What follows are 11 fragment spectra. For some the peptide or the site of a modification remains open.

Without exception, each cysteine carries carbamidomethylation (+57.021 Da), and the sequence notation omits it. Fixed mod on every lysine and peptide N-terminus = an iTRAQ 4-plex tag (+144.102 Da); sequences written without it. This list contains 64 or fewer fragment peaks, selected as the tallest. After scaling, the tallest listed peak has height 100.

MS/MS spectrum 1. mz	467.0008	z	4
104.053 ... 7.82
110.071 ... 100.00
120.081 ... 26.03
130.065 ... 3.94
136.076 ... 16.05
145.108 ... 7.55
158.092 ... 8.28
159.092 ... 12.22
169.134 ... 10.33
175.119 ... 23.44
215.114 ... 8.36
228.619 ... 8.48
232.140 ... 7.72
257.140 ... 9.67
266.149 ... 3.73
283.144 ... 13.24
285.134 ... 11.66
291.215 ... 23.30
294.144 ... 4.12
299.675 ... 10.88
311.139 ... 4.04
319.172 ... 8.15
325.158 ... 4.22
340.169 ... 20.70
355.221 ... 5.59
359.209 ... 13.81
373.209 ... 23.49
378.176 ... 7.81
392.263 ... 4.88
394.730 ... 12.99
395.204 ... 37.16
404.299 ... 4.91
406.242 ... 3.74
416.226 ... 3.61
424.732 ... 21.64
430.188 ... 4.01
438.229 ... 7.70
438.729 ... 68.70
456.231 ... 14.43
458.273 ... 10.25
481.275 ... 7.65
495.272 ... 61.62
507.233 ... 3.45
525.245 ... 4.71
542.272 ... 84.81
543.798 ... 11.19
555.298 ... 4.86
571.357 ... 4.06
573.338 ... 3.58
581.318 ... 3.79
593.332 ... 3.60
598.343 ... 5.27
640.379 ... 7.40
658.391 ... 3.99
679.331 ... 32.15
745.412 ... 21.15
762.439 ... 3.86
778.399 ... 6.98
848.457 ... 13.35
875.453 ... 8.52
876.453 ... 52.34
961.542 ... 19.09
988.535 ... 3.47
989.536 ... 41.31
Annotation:
175.12  y1 +R
232.14  y2 +G
395.20  y3 +Y
542.27  y4 +F
679.33  y5 +H
340.17  y5++
778.40  y6 +V
875.45  y7 +P
438.23  y7++
988.54  y8 +L
598.34  b4
299.68  b4++
745.41  b5 +F
373.21  b5++
876.45  b6 +M
438.73  b6++
989.54  b7 +L
495.27  b7++
543.80  b8++ +P
593.33  b9++ +V
158.09  y1-NH3
215.11  y2-NH3
378.18  y3-NH3
525.25  y4-NH3
355.22  b2-NH3
581.32  b4-NH3
848.46  a6
961.54  a7
257.14  int(HF-CO)
283.14  int(FY-CO)
285.13  int(HF)
311.14  int(FY)
104.05  Imm-M
110.07  Imm-H
120.08  Imm-F
136.08  Imm-Y
145.11  intact tag
What it could be:
#1 ARPEFMLPVHFYGR isolated at M+1: very strong, 99%
Intensity explained: 79%
Cleavages seen: 10 of 13
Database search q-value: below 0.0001
Protein match: Glycogen phosphorylase, liver form (Pygl, Q9ET01)
Position in protein: 193-206
Precursor neutral mass: 1863.974 Da (M+1 peak)
Residues the ladder does not order: A1-E4

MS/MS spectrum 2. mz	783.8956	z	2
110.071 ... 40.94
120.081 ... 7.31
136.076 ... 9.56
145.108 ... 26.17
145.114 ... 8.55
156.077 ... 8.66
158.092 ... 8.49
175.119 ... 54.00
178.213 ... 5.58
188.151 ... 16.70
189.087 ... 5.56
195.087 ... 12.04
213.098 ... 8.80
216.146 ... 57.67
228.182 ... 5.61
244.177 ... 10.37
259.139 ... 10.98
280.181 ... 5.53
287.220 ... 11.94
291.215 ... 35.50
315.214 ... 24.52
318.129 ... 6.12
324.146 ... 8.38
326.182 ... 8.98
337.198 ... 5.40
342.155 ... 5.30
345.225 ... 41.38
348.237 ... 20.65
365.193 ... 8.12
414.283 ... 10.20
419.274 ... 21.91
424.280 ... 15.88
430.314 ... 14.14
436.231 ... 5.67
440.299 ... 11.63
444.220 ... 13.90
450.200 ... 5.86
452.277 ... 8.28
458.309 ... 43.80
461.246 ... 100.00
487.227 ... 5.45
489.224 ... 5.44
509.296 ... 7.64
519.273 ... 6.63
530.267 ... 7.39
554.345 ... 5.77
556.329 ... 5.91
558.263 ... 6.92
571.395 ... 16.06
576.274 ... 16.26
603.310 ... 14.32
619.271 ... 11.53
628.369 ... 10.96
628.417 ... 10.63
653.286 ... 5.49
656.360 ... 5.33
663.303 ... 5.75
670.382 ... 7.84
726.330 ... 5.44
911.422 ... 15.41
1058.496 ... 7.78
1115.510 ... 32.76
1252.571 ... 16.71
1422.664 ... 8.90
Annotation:
175.12  y1 +R
461.25  y4 +NAT
576.27  y5 +N[Deamidated]
663.30  y6 +S
911.42  y8 +FT
1058.50  y9 +F
1115.51  y10 +G
558.26  y10++
1252.57  y11 +H
216.15  b1 +A
315.21  b2 +V
452.28  b3 +H
509.30  b4 +G
656.36  b5 +F
158.09  y1-NH3
259.14  y2-NH3
444.22  y4-NH3
188.15  a1
287.22  a2
424.28  a3
628.37  a5
189.09  int(TS)
195.09  int(HG)
342.16  int(HGF)
489.22  int(HGFF)
110.07  Imm-H
120.08  Imm-F
145.11  intact tag
What it could be:
#1 AVHGFFTSN[Deamidated]NATR: very strong, 99%
Intensity explained: 57%
Cleavages seen: 9 of 12
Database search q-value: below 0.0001
Protein match: 26S proteasome non-ATPase regulatory subunit 3 (Psmd3, P14685)
Position in protein: 112-124
Precursor neutral mass: 1565.777 Da
Residues the ladder does not order: F6-T7, N10-T12

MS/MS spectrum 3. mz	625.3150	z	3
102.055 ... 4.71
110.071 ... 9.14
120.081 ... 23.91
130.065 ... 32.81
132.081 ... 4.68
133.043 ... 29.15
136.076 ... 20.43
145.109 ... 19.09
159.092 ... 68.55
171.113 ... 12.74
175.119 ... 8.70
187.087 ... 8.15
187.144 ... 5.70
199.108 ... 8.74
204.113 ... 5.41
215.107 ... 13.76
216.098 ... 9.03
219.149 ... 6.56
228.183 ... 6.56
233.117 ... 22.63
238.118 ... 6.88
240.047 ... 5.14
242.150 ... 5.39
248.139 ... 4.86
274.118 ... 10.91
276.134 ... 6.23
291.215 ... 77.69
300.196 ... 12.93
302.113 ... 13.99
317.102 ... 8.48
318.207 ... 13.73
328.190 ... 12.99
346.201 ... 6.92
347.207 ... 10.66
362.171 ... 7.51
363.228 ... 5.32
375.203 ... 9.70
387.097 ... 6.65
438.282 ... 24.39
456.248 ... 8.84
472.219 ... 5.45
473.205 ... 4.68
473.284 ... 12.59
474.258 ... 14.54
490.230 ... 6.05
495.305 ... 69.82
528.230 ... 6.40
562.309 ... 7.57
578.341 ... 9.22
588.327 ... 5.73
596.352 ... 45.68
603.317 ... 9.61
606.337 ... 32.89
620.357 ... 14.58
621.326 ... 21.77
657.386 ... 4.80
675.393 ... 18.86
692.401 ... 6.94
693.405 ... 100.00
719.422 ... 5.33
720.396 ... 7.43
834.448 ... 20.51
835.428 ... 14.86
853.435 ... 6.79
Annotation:
291.22  y1 +K
438.28  y2 +F
495.31  y3 +G
596.35  y4 +T
693.41  y5 +P
347.21  y5++
853.44  y6 +C
473.28  b3 +SIQ
620.36  b4 +F
719.42  b5 +V
834.45  b6 +D
578.34  y4-H2O
675.39  y5-H2O
835.43  y6-H2O
171.11  int(PT-CO)
199.11  int(PT)
242.15  int(IQ)
248.14  int(QF-CO)
274.12  int(DW-CO)
276.13  int(QF)
302.11  int(DW)
362.17  int(FVD)
375.20  int(QFV)
490.23  int(QFVD)
120.08  Imm-F
133.04  Imm-C(cam)
159.09  Imm-W
145.11  intact tag
What it could be:
#1 SIQFVDWCPTGFK isolated at M+1: moderate, 75%
Precursor neutral mass: 1872.923 Da (M+1 peak)

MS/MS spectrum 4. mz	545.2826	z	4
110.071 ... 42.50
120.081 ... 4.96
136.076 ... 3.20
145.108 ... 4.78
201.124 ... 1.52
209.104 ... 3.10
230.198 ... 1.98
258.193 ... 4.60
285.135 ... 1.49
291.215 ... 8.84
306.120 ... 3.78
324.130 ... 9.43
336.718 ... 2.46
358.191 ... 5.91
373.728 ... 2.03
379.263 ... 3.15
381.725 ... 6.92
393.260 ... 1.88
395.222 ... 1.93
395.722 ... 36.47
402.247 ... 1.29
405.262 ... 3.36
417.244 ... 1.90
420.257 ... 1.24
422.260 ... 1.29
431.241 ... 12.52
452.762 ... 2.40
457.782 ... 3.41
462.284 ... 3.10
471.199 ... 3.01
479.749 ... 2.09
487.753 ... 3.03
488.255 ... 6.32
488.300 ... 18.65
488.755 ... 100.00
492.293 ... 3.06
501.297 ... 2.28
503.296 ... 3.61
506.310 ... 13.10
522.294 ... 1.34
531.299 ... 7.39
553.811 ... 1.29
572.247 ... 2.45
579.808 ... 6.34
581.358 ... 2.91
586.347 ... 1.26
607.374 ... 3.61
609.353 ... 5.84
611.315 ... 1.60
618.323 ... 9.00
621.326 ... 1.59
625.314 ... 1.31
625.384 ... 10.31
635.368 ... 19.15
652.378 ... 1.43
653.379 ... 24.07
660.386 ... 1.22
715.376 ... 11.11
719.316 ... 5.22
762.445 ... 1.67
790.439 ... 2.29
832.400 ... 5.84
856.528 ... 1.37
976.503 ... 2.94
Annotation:
291.22  y1 +K
420.26  y2 +E
503.30  y3 +T[Dehydrated]
618.32  y4 +D
715.38  y5 +P
358.19  y5++
258.19  b1 +L
405.26  b2 +F
506.31  b3 +T
653.38  b4 +F
790.44  b5 +H
395.72  b5++
431.24  b6++ +A
976.50  b7 +D
488.76  b7++
625.31  b9++ +IC
402.25  y2-H2O
488.30  b3-H2O
635.37  b4-H2O
479.75  b7-H2O++
230.20  a1
625.38  a4
762.45  a5
209.10  int(HA)
285.14  int(FH)
324.13  int(HAD)
471.20  int(FHAD)
488.26  int(ICTL)
110.07  Imm-H
120.08  Imm-F
145.11  intact tag
What it could be:
#1 LFTFHADICTLPDT[Dehydrated]EK: moderate, 65%
#2 LFTFHADICTLPD[Dehydrated]TEK: very weak, 20%
Protein match: Albumin (ALB, P02769)
Position in protein: 529-544
Precursor neutral mass: 2177.101 Da

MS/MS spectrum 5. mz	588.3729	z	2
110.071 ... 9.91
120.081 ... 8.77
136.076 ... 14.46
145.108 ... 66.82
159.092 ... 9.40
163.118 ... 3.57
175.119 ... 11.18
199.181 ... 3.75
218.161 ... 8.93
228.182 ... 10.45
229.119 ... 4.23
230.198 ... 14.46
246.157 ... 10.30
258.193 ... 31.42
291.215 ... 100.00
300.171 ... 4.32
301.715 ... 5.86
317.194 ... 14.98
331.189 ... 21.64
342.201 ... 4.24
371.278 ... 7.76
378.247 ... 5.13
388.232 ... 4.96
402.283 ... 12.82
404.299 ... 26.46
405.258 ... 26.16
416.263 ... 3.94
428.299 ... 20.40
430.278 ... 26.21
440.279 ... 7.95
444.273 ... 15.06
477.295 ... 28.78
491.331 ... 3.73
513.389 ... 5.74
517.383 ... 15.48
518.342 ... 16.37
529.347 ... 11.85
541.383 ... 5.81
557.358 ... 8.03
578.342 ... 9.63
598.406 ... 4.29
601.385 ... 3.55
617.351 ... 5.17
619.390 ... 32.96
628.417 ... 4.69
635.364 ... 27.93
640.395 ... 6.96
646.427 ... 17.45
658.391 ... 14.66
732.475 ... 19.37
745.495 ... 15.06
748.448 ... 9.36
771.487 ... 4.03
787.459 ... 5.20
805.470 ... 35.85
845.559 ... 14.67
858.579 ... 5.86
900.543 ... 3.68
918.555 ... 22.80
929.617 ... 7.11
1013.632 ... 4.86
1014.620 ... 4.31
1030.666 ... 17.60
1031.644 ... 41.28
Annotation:
291.22  y1 +K
477.30  y2 +W
578.34  y3 +T
635.36  y4 +G
748.45  y5 +L
805.47  y6 +G
918.56  y7 +I
258.19  b1 +L
371.28  b2 +I
428.30  b3 +G
541.38  b4 +L
598.41  b5 +G
617.35  y4-H2O
787.46  y6-H2O
900.54  y7-H2O
230.20  a1
513.39  a4
159.09  Imm-W
145.11  intact tag
What it could be:
#1 LIGLGTWK: very strong, 99%
Intensity explained: 44%
Cleavages seen: 7 of 7
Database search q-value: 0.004
Precursor neutral mass: 1174.731 Da
Peptide ends: one end was not made by the enzyme
Residues the ladder does not order: none

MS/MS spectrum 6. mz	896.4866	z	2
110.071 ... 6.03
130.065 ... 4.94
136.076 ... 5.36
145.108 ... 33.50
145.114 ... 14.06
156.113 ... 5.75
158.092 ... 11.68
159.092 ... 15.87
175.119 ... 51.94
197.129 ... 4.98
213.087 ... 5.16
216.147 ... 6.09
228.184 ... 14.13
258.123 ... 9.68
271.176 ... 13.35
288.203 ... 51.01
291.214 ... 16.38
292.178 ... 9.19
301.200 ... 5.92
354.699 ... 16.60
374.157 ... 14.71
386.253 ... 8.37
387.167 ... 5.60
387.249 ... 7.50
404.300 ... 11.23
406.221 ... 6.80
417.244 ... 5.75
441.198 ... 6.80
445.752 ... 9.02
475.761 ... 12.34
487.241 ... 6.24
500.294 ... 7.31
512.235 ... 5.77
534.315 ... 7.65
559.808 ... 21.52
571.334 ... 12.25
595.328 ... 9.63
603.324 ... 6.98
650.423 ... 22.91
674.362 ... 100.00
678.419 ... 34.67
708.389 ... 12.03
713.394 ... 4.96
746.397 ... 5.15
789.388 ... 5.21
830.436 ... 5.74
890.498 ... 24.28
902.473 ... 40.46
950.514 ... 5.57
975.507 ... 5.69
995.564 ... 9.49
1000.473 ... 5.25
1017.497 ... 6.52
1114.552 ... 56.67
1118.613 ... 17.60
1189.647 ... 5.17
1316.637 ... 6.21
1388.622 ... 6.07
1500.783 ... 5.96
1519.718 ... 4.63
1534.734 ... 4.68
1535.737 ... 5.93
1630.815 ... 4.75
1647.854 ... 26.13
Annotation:
175.12  y1 +R
288.20  y2 +L
417.24  y3 +E
603.32  y4 +W
674.36  y5 +A
789.39  y6 +D
902.47  y7 +I
1017.50  y8 +D
1114.55  y9 +P
1500.78  y11 +NK
292.18  b1 +F
406.22  b2 +N
678.42  b3 +K
890.50  b5 +PD
1118.61  b7 +ID
559.81  b7++
1189.65  b8 +A
595.33  b8++
158.09  y1-NH3
271.18  y2-NH3
1000.47  y8-NH3
650.42  a3
213.09  int(PD)
258.12  int(AW)
387.17  int(AWE)
387.25  int(NK)
441.20  int(PDID)
512.24  int(PDIDA)
159.09  Imm-W
145.11  intact tag
What it could be:
#1 FNKPDIDAWELR: very strong, 99%
Intensity explained: 67%
Cleavages seen: 11 of 11
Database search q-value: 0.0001
Protein match: Cytochrome c oxidase subunit 5A, mitochondrial (Cox5a, P12787)
Position in protein: 56-67
Precursor neutral mass: 1790.959 Da
Peptide ends: one end was not made by the enzyme
Residues the ladder does not order: none

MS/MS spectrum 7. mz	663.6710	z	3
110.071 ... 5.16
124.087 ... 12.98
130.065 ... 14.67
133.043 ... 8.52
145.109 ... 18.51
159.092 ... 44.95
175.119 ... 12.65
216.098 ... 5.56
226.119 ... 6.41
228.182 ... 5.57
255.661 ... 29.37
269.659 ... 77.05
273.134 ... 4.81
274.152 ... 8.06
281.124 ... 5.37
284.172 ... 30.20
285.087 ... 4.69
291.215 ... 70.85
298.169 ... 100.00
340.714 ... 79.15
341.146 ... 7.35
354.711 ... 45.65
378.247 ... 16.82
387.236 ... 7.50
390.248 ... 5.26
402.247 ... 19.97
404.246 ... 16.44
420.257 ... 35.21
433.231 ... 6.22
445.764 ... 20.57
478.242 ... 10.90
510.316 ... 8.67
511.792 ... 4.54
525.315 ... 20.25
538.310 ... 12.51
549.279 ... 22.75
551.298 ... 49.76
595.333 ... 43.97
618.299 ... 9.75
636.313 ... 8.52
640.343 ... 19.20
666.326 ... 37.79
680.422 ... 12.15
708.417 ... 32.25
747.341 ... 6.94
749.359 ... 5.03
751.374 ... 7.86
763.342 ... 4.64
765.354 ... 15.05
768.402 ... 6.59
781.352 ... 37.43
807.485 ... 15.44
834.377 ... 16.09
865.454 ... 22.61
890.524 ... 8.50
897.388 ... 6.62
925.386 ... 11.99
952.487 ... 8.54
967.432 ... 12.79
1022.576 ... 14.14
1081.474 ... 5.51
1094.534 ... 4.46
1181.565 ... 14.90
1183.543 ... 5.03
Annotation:
291.22  y1 +K
420.26  y2 +E
551.30  y3 +M
666.33  y4 +D
781.35  y5 +D
967.43  y6 +W
1081.47  y7 +N
387.24  b2 +IE
807.49  b6
404.25  b6++
1022.58  b8 +TN
511.79  b8++
402.25  y2-H2O
763.34  y5-H2O
890.52  b7-H2O
445.76  b7-H2O++
110.07  Imm-H
159.09  Imm-W
145.11  intact tag
What it could be:
#1 IEHGIITNWDDMEK: very strong, 99%
Intensity explained: 34%
Cleavages seen: 9 of 13
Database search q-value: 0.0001
Precursor neutral mass: 1987.991 Da
Peptide ends: one end was not made by the enzyme
Residues the ladder does not order: I1-E2, H3-I6

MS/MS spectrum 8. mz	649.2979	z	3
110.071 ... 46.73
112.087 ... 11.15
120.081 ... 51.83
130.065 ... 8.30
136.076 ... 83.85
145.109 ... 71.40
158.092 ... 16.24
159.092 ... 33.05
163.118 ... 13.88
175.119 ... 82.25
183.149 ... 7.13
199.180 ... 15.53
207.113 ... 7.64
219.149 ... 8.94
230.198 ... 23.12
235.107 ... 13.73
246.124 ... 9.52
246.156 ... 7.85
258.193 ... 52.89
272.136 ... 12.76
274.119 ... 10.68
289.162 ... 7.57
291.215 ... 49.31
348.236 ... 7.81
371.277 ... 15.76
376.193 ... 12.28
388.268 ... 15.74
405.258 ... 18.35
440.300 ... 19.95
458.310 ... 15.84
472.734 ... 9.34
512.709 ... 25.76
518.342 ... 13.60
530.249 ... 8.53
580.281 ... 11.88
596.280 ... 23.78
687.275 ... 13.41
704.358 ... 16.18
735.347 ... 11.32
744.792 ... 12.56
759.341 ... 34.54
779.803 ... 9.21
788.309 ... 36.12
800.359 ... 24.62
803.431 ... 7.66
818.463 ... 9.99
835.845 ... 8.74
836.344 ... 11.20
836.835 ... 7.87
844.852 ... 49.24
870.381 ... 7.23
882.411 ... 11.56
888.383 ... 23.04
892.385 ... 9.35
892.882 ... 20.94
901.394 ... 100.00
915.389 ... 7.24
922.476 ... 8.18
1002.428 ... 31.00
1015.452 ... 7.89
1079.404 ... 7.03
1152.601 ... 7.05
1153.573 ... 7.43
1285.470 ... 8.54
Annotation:
175.12  y1 +R
289.16  y2 +N
376.19  y3 +S
596.28  y5 +GY
759.34  y6 +Y
888.38  y7 +E
1002.43  y8 +N
744.79  y11++ +WYD[Cation:Na]
788.31  y12++ +S
844.85  y13++ +I
258.19  b1 +L
371.28  b2 +I
458.31  b3 +S
158.09  y1-NH3
272.14  y2-NH3
870.38  y7-H2O
1285.47  y10-NH3
779.80  y12-NH3++
835.85  y13-H2O++
836.34  y13-NH3++
440.30  b3-H2O
230.20  a1
246.12  int(SW-CO)
274.12  int(SW)
112.09  Imm-R-NH3
136.08  Imm-Y
159.09  Imm-W
145.11  intact tag
What it could be:
#1 LISWYDNEYGYSNR with a sodium ion in place of a proton (+21.982 Da) (unlocalised): strong, 90%
Precursor neutral mass: 1944.872 Da

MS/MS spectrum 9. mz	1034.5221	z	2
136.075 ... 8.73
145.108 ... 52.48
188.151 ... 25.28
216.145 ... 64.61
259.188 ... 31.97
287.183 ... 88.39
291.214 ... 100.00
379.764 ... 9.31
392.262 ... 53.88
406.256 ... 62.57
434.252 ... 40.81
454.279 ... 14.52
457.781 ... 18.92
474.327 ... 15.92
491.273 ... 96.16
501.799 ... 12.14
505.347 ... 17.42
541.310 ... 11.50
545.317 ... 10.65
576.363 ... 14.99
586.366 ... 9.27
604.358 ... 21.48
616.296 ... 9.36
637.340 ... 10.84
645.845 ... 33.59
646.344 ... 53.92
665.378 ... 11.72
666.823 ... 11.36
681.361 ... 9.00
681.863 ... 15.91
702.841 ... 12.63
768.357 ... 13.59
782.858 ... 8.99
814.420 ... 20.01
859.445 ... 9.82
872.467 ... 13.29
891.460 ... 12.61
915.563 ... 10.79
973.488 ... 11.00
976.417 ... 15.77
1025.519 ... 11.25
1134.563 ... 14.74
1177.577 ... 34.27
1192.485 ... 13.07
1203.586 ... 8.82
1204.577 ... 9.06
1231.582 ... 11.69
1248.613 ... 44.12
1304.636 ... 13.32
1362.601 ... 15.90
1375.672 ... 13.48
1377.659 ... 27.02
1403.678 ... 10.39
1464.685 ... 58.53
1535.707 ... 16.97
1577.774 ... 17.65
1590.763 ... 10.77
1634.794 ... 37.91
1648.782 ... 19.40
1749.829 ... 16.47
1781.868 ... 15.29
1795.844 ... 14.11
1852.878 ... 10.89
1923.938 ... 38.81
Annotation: no ion series assigned
What it could be: not identified
Precursor neutral mass: 2067.030 Da

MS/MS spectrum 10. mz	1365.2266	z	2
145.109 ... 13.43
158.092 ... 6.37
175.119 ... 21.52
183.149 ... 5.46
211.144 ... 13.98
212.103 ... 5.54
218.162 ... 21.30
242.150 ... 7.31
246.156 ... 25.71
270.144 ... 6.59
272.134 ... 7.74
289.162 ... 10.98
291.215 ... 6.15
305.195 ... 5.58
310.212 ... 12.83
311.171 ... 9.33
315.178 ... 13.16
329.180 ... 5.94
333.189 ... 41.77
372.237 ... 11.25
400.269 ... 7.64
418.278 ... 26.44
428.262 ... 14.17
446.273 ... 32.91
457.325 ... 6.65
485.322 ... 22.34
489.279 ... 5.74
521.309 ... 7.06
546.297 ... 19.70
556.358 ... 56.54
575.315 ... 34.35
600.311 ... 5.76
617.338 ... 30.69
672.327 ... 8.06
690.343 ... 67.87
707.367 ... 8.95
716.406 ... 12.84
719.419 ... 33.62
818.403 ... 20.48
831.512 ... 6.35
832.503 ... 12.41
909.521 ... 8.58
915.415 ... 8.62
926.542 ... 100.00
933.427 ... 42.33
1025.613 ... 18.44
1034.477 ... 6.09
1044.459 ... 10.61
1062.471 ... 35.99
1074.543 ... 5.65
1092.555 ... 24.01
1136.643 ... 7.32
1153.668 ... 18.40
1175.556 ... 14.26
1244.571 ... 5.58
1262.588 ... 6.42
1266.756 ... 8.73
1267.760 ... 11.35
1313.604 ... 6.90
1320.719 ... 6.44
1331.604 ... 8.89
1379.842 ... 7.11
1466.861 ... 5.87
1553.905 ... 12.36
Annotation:
175.12  y1 +R
289.16  y2 +N
489.28  y4 +TV
546.30  y5 +G
617.34  y6 +A
716.41  y7 +V
926.54  y9 +PL
1025.61  y10 +V
1153.67  y11 +Q
1266.76  y12 +L
1379.84  y13 +L
1466.86  y14 +S
1553.91  y15 +S
246.16  b1 +T
333.19  b2 +S
446.27  b3 +I
575.32  b4 +E
690.34  b5 +D
818.40  b6 +Q
933.43  b7 +D
1062.47  b8 +E
1175.56  b9 +L
1262.59  b10 +S
158.09  y1-NH3
272.13  y2-NH3
600.31  y6-NH3
909.52  y9-NH3
1136.64  y11-NH3
315.18  b2-H2O
428.26  b3-H2O
672.33  b5-H2O
915.42  b7-H2O
1044.46  b8-H2O
1244.57  b10-H2O
1331.60  b11-H2O
218.16  a1
305.20  a2
418.28  a3
1034.48  a8
183.15  int(PL-CO)
211.14  int(PL)
242.15  int(LQ)
310.21  int(VPL)
329.18  int(VAGT)
145.11  intact tag
1267.76  y12 M+1
What it could be:
#1 TSIEDQDELSSLLQVPLVAGTVNR isolated at M+1: very strong, 99%
Intensity explained: 77%
Cleavages seen: 21 of 23
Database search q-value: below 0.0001
Protein match: Eukaryotic translation initiation factor 6 (Eif6, O55135)
Position in protein: 165-188
Precursor neutral mass: 2728.439 Da (M+1 peak)
Residues the ladder does not order: P16-L17, T21-V22

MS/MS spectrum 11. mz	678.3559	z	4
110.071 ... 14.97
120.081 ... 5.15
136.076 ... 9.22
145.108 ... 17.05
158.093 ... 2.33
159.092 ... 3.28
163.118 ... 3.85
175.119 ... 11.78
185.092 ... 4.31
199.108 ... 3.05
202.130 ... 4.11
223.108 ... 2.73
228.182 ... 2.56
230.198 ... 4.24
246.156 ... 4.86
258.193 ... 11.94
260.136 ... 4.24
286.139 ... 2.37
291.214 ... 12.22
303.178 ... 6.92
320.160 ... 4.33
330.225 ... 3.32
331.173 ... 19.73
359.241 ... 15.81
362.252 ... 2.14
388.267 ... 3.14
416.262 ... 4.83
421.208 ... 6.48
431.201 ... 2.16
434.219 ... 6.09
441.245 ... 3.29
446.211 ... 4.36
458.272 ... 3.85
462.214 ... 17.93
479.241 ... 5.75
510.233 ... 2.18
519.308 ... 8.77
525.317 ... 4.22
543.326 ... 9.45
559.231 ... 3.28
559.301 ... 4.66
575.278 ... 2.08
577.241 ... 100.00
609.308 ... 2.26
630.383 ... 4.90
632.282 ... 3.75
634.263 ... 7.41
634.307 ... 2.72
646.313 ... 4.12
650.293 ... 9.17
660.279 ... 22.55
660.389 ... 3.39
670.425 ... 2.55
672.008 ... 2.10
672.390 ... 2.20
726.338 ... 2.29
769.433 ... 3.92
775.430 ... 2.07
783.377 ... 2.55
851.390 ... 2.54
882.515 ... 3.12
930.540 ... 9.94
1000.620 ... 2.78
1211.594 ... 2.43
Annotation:
175.12  y1 +R
458.27  y4 +PSV
670.43  y6 +VL
930.54  y8 +PY
630.38  y10++ +GK
726.34  b12++
158.09  y1-NH3
441.25  y4-NH3
136.08  Imm-Y
145.11  intact tag
What it could be:
#1 MNLGVGAYRDDN[Deamidated]GKPYVLPSVR: weak, 45%
Precursor neutral mass: 2709.394 Da

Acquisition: Sampled organism(s): Mus musculus. The sample: material: sperm; itraq mix: Cmtm4 knockout and wild type. The peptides come from proteins digested with trypsin. Data were collected on Q Exactive.